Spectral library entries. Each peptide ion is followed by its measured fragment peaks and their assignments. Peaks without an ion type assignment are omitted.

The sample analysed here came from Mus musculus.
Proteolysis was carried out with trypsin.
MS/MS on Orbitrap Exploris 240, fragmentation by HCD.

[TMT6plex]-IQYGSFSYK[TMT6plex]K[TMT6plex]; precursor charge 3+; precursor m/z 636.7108
120.081:0.140 [immonium F], 136.076:0.147 [immonium Y], 230.170:1.000 [whole tag], 315.259:0.180 [a1+], 343.254:0.233 [b1+]
376.275:0.364 [y1+], 471.312:0.185 [b2+], 606.383:0.078 [a3+], 634.376:0.063 [b3+], 719.410:0.141 [y8++]
774.927:0.110 [y9-NH3++], 778.429:0.073 [b5+], 783.439:0.271 [y9++], 983.628:0.063 [y4+], 1274.750:0.089 [y7+]
1437.815:0.062 [y8+]
Chance of being right: 0.99